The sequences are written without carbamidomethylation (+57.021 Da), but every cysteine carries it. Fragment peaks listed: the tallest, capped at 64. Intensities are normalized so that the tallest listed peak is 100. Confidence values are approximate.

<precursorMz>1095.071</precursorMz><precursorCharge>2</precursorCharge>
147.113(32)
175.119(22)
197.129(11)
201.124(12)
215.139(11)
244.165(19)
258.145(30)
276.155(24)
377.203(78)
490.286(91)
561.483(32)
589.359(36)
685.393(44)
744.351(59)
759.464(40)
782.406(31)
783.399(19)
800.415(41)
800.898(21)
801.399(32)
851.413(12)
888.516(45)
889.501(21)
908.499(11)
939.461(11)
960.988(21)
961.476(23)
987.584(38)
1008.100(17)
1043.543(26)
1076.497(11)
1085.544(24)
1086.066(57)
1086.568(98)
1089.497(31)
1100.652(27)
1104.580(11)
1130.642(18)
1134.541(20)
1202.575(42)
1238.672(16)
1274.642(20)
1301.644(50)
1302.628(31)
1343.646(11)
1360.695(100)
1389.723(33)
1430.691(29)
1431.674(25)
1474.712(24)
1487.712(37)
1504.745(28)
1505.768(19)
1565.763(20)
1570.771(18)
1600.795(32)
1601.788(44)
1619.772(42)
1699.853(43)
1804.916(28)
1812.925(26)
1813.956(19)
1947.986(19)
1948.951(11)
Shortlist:
* KLGGTIDDCELVEGLVLTQ(+0.98)K | secure
PTMs: deamidation on Q19 | Calculated mass: 2188.1297 Da | Matched intensity: 67% | Bonds covered: 14 of 19 | Source protein: T-complex protein 1 subunit delta (CCT4, P50991) | Species: Homo sapiens | Neutral mass: 2188.127 Da
Matched peaks:
147.113(32) = y1
175.119(22) = none
197.129(11) = int. TI-H2O
201.124(12) = none
215.139(11) = int. TI
244.165(19) = none
258.145(30) = y2-H2O
276.155(24) = y2
377.203(78) = y3
490.286(91) = y4
561.483(32) = none
589.359(36) = y5
685.393(44) = b7
744.351(59) = b14++
759.464(40) = y7
782.406(31) = b8-H2O
783.399(19) = b8-NH3
800.415(41) = b8
800.898(21) = b15++
801.399(32) = y14-H2O++
851.413(12) = none
888.516(45) = y8
889.501(21) = none
908.499(11) = none
939.461(11) = none
960.988(21) = none
961.476(23) = none
987.584(38) = y9
1008.100(17) = none
1043.543(26) = none
1076.497(11) = none
1085.544(24) = none
1086.066(57) = prec-H2O++
1086.568(98) = prec-NH3++
1089.497(31) = b10
1100.652(27) = y10
1104.580(11) = none
1130.642(18) = none
1134.541(20) = none
1202.575(42) = b11
1238.672(16) = none
1274.642(20) = none
1301.644(50) = b12
1302.628(31) = none
1343.646(11) = none
1360.695(100) = none
1389.723(33) = y12
1430.691(29) = b13
1431.674(25) = none
1474.712(24) = none
1487.712(37) = b14
1504.745(28) = y13
1505.768(19) = none
1565.763(20) = none
1570.771(18) = none
1600.795(32) = b15
1601.788(44) = y14-H2O
1619.772(42) = y14
1699.853(43) = b16
1804.916(28) = none
1812.925(26) = b17
1813.956(19) = none
1947.986(19) = y18
1948.951(11) = none

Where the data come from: The biological source of the sample is Homo sapiens. The sample: strain: NB4; material: cells; medium: RPMI-1640; method: label-free nanoLC-MS/MS, Q Exactive, Top10 HCD. Peptides were produced with trypsin as the protease. Fragmented using HCD.